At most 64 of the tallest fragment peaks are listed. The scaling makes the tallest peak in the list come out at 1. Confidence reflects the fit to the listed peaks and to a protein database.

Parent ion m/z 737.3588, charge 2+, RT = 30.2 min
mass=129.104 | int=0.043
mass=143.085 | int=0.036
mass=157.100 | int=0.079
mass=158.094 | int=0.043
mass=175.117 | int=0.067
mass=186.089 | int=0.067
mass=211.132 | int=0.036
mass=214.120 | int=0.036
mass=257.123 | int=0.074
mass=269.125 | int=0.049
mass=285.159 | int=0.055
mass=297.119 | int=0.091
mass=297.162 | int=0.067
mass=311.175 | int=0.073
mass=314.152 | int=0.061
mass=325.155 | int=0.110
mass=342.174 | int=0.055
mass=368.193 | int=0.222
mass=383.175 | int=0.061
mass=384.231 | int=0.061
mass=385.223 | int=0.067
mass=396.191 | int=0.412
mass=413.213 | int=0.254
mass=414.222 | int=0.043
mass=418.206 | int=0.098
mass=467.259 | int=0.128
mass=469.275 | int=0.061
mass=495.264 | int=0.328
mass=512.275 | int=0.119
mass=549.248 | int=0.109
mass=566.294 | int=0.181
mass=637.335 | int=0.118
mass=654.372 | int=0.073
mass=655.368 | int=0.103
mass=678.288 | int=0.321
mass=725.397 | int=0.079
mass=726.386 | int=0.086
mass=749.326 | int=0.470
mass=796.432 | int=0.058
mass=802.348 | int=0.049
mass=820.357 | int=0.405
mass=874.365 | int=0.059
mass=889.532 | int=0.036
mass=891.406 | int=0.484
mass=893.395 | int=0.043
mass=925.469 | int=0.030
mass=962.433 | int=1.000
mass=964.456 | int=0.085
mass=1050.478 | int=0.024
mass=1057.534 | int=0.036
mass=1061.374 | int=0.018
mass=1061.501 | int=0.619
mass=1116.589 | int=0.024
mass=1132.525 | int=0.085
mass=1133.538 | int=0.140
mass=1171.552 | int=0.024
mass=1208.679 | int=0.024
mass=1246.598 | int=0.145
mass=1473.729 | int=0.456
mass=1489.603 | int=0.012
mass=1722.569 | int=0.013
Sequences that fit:
#1 GVANAVAAAAEMNER: 99%
Elemental formula: C59H100N20O22S; Theoretical neutral mass: 1472.7042 Da; Precursor mass error: -0.8 ppm; Matched intensity: 72%; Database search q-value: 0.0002; Measured neutral mass: 1472.703 Da; Order taken from the database: G1-V2, N13-E14
Marked peaks:
mass=129.104 | int=0.043 | annotation=a2
mass=143.085 | int=0.036 | annotation=?
mass=157.100 | int=0.079 | annotation=b2
mass=158.094 | int=0.043 | annotation=y1-17
mass=175.117 | int=0.067 | annotation=y1
mass=186.089 | int=0.067 | annotation=AN internal
mass=211.132 | int=0.036 | annotation=?
mass=214.120 | int=0.036 | annotation=AAA internal
mass=257.123 | int=0.074 | annotation=ANA internal
mass=269.125 | int=0.049 | annotation=?
mass=285.159 | int=0.055 | annotation=?
mass=297.119 | int=0.091 | annotation=?
mass=297.162 | int=0.067 | annotation=?
mass=311.175 | int=0.073 | annotation=?
mass=314.152 | int=0.061 | annotation=?
mass=325.155 | int=0.110 | annotation=b4-17
mass=342.174 | int=0.055 | annotation=b4
mass=368.193 | int=0.222 | annotation=?
mass=383.175 | int=0.061 | annotation=?
mass=384.231 | int=0.061 | annotation=?
mass=385.223 | int=0.067 | annotation=?
mass=396.191 | int=0.412 | annotation=b5-17
mass=413.213 | int=0.254 | annotation=b5
mass=414.222 | int=0.043 | annotation=?
mass=418.206 | int=0.098 | annotation=y3
mass=467.259 | int=0.128 | annotation=?
mass=469.275 | int=0.061 | annotation=?
mass=495.264 | int=0.328 | annotation=b6-17
mass=512.275 | int=0.119 | annotation=b6
mass=549.248 | int=0.109 | annotation=y4
mass=566.294 | int=0.181 | annotation=b7-17
mass=637.335 | int=0.118 | annotation=b8-17
mass=654.372 | int=0.073 | annotation=?
mass=655.368 | int=0.103 | annotation=?
mass=678.288 | int=0.321 | annotation=y5
mass=725.397 | int=0.079 | annotation=b9
mass=726.386 | int=0.086 | annotation=?
mass=749.326 | int=0.470 | annotation=y6
mass=796.432 | int=0.058 | annotation=b10
mass=802.348 | int=0.049 | annotation=y7-18
mass=820.357 | int=0.405 | annotation=y7
mass=874.365 | int=0.059 | annotation=y8-17
mass=889.532 | int=0.036 | annotation=?
mass=891.406 | int=0.484 | annotation=y8
mass=893.395 | int=0.043 | annotation=?
mass=925.469 | int=0.030 | annotation=b11
mass=962.433 | int=1.000 | annotation=y9
mass=964.456 | int=0.085 | annotation=?
mass=1050.478 | int=0.024 | annotation=?
mass=1057.534 | int=0.036 | annotation=?
mass=1061.374 | int=0.018 | annotation=?
mass=1061.501 | int=0.619 | annotation=y10
mass=1116.589 | int=0.024 | annotation=?
mass=1132.525 | int=0.085 | annotation=y11
mass=1133.538 | int=0.140 | annotation=?
mass=1171.552 | int=0.024 | annotation=?
mass=1208.679 | int=0.024 | annotation=?
mass=1246.598 | int=0.145 | annotation=y12
mass=1473.729 | int=0.456 | annotation=?
mass=1489.603 | int=0.012 | annotation=?
mass=1722.569 | int=0.013 | annotation=?

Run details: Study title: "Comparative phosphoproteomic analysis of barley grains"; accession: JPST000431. The sample: organism: Hordeum vulgare; material: seed embryo; extract: phosphopeptide enrichment (HAMMOC). The peptides come from proteins digested with trypsin. The data come from TripleTOF 5600.